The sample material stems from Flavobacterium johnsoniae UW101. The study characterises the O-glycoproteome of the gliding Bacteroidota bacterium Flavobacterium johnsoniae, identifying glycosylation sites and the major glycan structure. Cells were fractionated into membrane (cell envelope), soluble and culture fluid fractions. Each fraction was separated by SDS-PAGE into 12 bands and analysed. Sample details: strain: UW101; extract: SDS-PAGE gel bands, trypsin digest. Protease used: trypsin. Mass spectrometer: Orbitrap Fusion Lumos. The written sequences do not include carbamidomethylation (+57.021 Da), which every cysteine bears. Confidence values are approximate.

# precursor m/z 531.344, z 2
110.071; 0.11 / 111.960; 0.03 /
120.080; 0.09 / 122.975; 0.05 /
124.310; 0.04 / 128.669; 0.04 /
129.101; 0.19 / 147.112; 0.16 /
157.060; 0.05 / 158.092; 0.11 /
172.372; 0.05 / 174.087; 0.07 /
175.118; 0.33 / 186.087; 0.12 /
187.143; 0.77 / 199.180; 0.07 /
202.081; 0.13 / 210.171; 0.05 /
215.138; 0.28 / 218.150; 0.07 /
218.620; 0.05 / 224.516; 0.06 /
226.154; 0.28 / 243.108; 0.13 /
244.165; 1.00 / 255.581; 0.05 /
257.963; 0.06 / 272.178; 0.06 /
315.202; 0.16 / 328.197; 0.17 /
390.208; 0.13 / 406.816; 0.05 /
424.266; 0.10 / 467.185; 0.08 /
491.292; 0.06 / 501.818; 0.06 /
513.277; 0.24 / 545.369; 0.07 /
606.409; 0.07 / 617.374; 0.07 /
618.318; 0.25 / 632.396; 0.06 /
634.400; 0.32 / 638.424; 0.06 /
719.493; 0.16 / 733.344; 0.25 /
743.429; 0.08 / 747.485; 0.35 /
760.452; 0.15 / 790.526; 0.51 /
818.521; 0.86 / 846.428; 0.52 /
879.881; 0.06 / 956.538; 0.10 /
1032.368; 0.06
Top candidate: (+26)-RQLPLLAPK
How sure: 65%
Measured neutral mass: 1060.673 Da
Assigned peaks:
110.071; 0.11 (?) / 111.960; 0.03 (?) /
120.080; 0.09 (?) / 122.975; 0.05 (?) /
124.310; 0.04 (?) / 128.669; 0.04 (?) /
129.101; 0.19 (y1-H2O) / 147.112; 0.16 (y1) /
157.060; 0.05 (?) / 158.092; 0.11 (?) /
172.372; 0.05 (?) / 174.087; 0.07 (?) /
175.118; 0.33 (?) / 186.087; 0.12 (?) /
187.143; 0.77 (?) / 199.180; 0.07 (?) /
202.081; 0.13 (?) / 210.171; 0.05 (?) /
215.138; 0.28 (?) / 218.150; 0.07 (?) /
218.620; 0.05 (?) / 224.516; 0.06 (?) /
226.154; 0.28 (y2-H2O) / 243.108; 0.13 (?) /
244.165; 1.00 (y2) / 255.581; 0.05 (?) /
257.963; 0.06 (?) / 272.178; 0.06 (?) /
315.202; 0.16 (y3) / 328.197; 0.17 (?) /
390.208; 0.13 (?) / 406.816; 0.05 (?) /
424.266; 0.10 (b3) / 467.185; 0.08 (?) /
491.292; 0.06 (?) / 501.818; 0.06 (?) /
513.277; 0.24 (?) / 545.369; 0.07 (?) /
606.409; 0.07 (a5) / 617.374; 0.07 (b5-NH3) /
618.318; 0.25 (?) / 632.396; 0.06 (?) /
634.400; 0.32 (b5) / 638.424; 0.06 (y6) /
719.493; 0.16 (a6) / 733.344; 0.25 (?) /
743.429; 0.08 (?) / 747.485; 0.35 (b6) /
760.452; 0.15 (?) / 790.526; 0.51 (a7) /
818.521; 0.86 (b7) / 846.428; 0.52 (?) /
879.881; 0.06 (?) / 956.538; 0.10 (?) /
1032.368; 0.06 (?)